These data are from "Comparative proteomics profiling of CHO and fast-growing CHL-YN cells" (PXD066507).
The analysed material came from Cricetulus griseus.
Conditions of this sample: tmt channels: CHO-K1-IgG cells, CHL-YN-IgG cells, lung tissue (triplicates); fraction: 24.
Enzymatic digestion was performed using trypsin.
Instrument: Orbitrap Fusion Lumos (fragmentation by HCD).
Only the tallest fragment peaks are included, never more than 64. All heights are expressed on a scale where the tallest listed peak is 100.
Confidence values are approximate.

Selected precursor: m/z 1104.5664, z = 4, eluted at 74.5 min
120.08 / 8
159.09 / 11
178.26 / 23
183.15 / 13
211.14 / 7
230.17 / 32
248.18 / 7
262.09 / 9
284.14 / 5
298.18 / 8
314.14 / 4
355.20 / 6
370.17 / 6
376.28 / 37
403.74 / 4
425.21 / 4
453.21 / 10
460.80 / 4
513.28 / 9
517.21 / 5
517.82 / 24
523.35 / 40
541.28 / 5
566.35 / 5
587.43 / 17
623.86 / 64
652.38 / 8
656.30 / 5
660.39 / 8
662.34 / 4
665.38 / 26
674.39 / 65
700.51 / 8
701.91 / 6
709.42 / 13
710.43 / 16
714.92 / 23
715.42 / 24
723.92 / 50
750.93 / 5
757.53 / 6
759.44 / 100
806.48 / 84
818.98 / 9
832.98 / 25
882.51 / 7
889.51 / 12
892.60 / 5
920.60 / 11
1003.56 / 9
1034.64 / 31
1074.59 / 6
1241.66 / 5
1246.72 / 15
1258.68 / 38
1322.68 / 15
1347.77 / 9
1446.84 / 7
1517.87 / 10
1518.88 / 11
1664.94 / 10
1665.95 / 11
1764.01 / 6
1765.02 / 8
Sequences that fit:
1) [TMT6plex]-K[TMT6plex]IGYNPDTVAFVPISGWNGDNM[Oxidation]LEPSANM[Oxidation]PWFK[TMT6plex]: very strong, 98%
PTMs: a TMT 6/10/11-plex tag on the N-terminus, a TMT 6/10/11-plex tag on K1, oxidation on M22, oxidation on M29 and a TMT 6/10/11-plex tag on K33 | Formula: C194[13C]12H307N44[15N]3O56S2 | Calculated mass: 4414.2375 Da | Precursor error: -0.2 ppm | Explained intensity: 89% | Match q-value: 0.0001 | Measured neutral mass: 4414.236 Da | Order not shown by the fragments: P13-E24, P25-M29
Fragment matches:
y1 376.28
y2 523.35
y3 709.42
y4 806.48
y4²⁺ 403.74
y9 1322.68
b1 587.43
b2 700.51
b3 757.53
b4 920.60
b4²⁺ 460.80
b5 1034.64
b5²⁺ 517.82
b6²⁺ 566.35
b7 1246.72
b7²⁺ 623.86
b8 1347.77
b8²⁺ 674.39
b9 1446.84
b9²⁺ 723.92
b10 1517.87
b10²⁺ 759.44
b11 1664.94
b11²⁺ 832.98
b12 1764.01
b12²⁺ 882.51
y5-CH4SO 889.51
y6-CH4SO 1003.56
y7-CH4SO 1074.59
y9-CH4SO 1258.68
b8-H2O²⁺ 665.38
b9-H2O²⁺ 714.92
b10-NH3²⁺ 750.93
a4 892.60
PI-CO internal 183.15
PI internal 211.14
NM[Oxidation] internal 262.09
PW internal 284.14
PIS internal 298.18
PDT internal 314.14
PISG internal 355.20
PSAN internal 370.17
PSANM[Oxidation] internal 517.21
PISGW internal 541.28
F immonium 120.08
W immonium 159.09
cleaved tag 230.17
b9-H2O²⁺+i 715.42
b10+i 1518.88
b11+i 1665.95
b12+i 1765.02